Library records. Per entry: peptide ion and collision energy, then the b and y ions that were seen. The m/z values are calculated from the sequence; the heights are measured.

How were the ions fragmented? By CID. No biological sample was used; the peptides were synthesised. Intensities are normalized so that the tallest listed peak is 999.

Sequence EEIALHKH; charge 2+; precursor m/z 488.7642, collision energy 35
156.0768|999 <y(1)+>,
259.0925|195 <b(2)+>,
267.6610|65 <y(4)++>,
284.1717|130 <y(2)+>,
303.1795|22 <y(5)++>,
359.7216|478 <y(6)++>,
372.1765|152 <b(3)+>,
411.2294|782 <b(7)++>,
421.2306|261 <y(3)+>,
424.2429|195 <y(7)++>,
443.2137|109 <b(4)+>,
534.3147|282 <y(4)+>,
556.2977|22 <b(5)+>,
605.3518|326 <y(5)+>,
693.3566|174 <b(6)+>,
718.4359|195 <y(6)+>,
821.4516|999 <b(7)+>

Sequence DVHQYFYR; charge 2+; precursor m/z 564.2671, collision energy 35
175.1190|20 <y(1)+>,
338.1823|40 <y(2)+>,
352.1616|120 <b(3)+>,
457.2194|999 <y(6)++>,
480.2201|80 <b(4)+>,
485.2507|90 <y(3)+>,
506.7536|320 <y(7)++>,
643.2834|40 <b(5)+>,
648.3140|290 <y(4)+>,
776.3726|410 <y(5)+>,
790.3519|30 <b(6)+>,
913.4315|60 <y(6)+>,
953.4152|20 <b(7)+>

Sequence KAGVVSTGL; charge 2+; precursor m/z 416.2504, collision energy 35
132.1019|150 <y(1)+>,
189.1234|320 <y(2)+>,
200.1394|30 <b(2)+>,
228.1525|20 <b(5)++>,
257.1608|20 <b(3)+>,
290.1711|240 <y(3)+>,
350.7030|70 <b(8)++>,
356.2292|909 <b(4)+>,
377.2031|849 <y(4)+>,
455.2976|999 <b(5)+>,
476.2715|879 <y(5)+>,
542.3297|290 <b(6)+>,
575.3399|40 <y(6)+>,
632.3614|60 <y(7)+>,
643.3774|559 <b(7)+>,
700.3988|569 <b(8)+>

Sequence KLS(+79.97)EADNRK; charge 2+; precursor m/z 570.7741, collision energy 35
242.1863|200 <b(2)+>,
302.1641|10 <y(5)++>,
303.2139|70 <y(2)+>,
305.1358|20 <b(5)++>,
366.6854|60 <y(6)++>,
409.1847|70 <b(3)+>,
417.2568|999 <y(3)+>,
419.6707|50 <b(7)++>,
450.1846|40 <y(7)++>,
497.7213|350 <b(8)++>,
506.7266|619 <y(8)++>,
532.2838|270 <y(4)+>,
538.2272|689 <b(4)+>,
603.3209|180 <y(5)+>,
609.2643|70 <b(5)+>,
724.2913|599 <b(6)+>,
732.3635|330 <y(6)+>,
838.3342|30 <b(7)+>,
899.3619|140 <y(7)+>,
994.4354|50 <b(8)+>,
1012.4459|90 <y(8)+>

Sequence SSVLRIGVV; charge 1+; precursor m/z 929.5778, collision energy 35
274.1397|30 <b(3)+>,
387.2238|80 <b(4)+>,
543.3613|659 <y(5)+>,
656.4090|230 <b(6)+>,
713.4304|150 <b(7)+>,
755.5138|110 <y(7)+>,
812.4988|999 <b(8)+>,
842.5458|50 <y(8)+>

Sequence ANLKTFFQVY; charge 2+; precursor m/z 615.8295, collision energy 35
182.0812|50 <y(1)+>,
186.0873|10 <b(2)+>,
281.1496|110 <y(2)+>,
299.1714|40 <b(3)+>,
409.2082|60 <y(3)+>,
411.7291|10 <b(7)++>,
427.2664|100 <b(4)+>,
466.7475|40 <y(7)++>,
475.7584|360 <b(8)++>,
523.2895|10 <y(8)++>,
525.2925|999 <b(9)++>,
528.3140|40 <b(5)+>,
556.2766|60 <y(4)+>,
675.3824|80 <b(6)+>,
703.3450|20 <y(5)+>,
804.3926|40 <y(6)+>,
822.4509|130 <b(7)+>,
932.4876|60 <y(7)+>,
950.5094|480 <b(8)+>,
1045.5717|20 <y(8)+>,
1049.5779|260 <b(9)+>

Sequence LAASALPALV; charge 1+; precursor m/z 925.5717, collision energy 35
343.1976|20 <b(4)+>,
399.2602|420 <y(4)+>,
414.2347|80 <b(5)+>,
512.3442|80 <y(5)+>,
527.3188|420 <b(6)+>,
583.3813|30 <y(6)+>,
624.3715|50 <b(7)+>,
695.4086|350 <b(8)+>,
808.4927|999 <b(9)+>,
812.4876|40 <y(9)+>

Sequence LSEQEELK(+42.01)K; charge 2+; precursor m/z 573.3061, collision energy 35
201.1234|190 <b(2)+>,
317.2183|569 <y(2)+>,
330.1660|120 <b(3)+>,
344.6974|30 <y(5)++>,
408.7267|90 <y(6)++>,
430.3024|539 <y(3)+>,
458.2245|370 <b(4)+>,
473.2480|559 <y(7)++>,
500.2533|190 <b(8)++>,
516.7640|769 <y(8)++>,
559.3450|919 <y(4)+>,
587.2672|260 <b(5)+>,
688.3876|999 <y(5)+>,
716.3098|220 <b(6)+>,
816.4462|919 <y(6)+>,
829.3938|230 <b(7)+>,
945.4888|789 <y(7)+>,
999.4993|989 <b(8)+>,
1032.5208|440 <y(8)+>

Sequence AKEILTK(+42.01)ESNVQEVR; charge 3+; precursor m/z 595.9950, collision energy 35
175.1190|30 <y(1)+>,
200.1394|40 <b(2)+>,
202.1186|10 <y(3)++>,
266.1479|30 <y(4)++>,
274.1874|180 <y(2)+>,
315.6821|50 <y(5)++>,
329.1819|30 <b(3)+>,
372.7036|30 <y(6)++>,
403.2299|240 <y(3)+>,
413.7553|70 <b(7)++>,
416.2196|90 <y(7)++>,
442.2660|170 <b(4)+>,
478.2766|130 <b(8)++>,
480.7409|60 <y(8)++>,
521.7926|130 <b(9)++>,
531.2885|999 <y(4)+>,
555.3501|480 <b(5)+>,
565.7936|370 <y(9)++>,
578.8140|180 <b(10)++>,
616.3175|480 <y(10)++>,
628.3483|519 <b(11)++>,
630.3569|260 <y(5)+>,
656.3978|190 <b(6)+>,
672.8595|200 <y(11)++>,
692.3776|100 <b(12)++>,
729.4016|30 <y(12)++>,
744.3999|200 <y(6)+>,
756.8989|180 <b(13)++>,
793.9229|50 <y(13)++>,
806.4330|140 <b(14)++>,
826.5033|100 <b(7)+>,
831.4319|260 <y(7)+>,
955.5459|120 <b(8)+>,
960.4745|180 <y(8)+>,
1042.5779|30 <b(9)+>,
1156.6208|30 <b(10)+>,
1255.6892|30 <b(11)+>

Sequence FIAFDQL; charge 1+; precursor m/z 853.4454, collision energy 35
260.1605|40 <y(2)+>,
261.1598|60 <b(2)+>,
332.1969|110 <b(3)+>,
375.1874|80 <y(3)+>,
479.2653|110 <b(4)+>,
522.2559|280 <y(4)+>,
593.2930|559 <y(5)+>,
594.2922|529 <b(5)+>,
706.3770|30 <y(6)+>,
722.3508|999 <b(6)+>

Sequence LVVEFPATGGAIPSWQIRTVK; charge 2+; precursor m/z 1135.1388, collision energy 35
441.2708|20 <b(4)+>,
503.3300|40 <y(4)+>,
588.3392|20 <b(5)+>,
616.4141|30 <y(5)+>,
678.3933|20 <y(12)++>,
744.4727|40 <y(6)+>,
756.4291|20 <b(7)+>,
757.4279|20 <y(14)++>,
792.9465|10 <y(15)++>,
841.4728|240 <y(16)++>,
857.4767|30 <b(8)+>,
915.0071|270 <y(17)++>,
930.5519|40 <y(7)+>,
962.0280|20 <b(18)++>,
971.5197|20 <b(10)+>,
979.5283|100 <y(18)++>,
1012.5518|10 <b(19)++>,
1017.5840|30 <y(8)+>,
1029.0625|160 <y(19)++>,
1042.5568|100 <b(11)+>,
1062.0861|30 <b(20)++>,
1078.5968|30 <y(20)++>,
1114.6367|999 <y(9)+>,
1155.6409|90 <b(12)+>,
1227.7208|140 <y(10)+>,
1298.7579|50 <y(11)+>,
1355.7794|90 <y(12)+>,
1412.8009|240 <y(13)+>,
1513.8485|110 <y(14)+>,
1525.8049|10 <b(15)+>,
1584.8856|50 <y(15)+>,
1681.9385|609 <y(16)+>,
1766.9476|10 <b(17)+>,
1829.0068|70 <y(17)+>,
1958.0494|30 <y(18)+>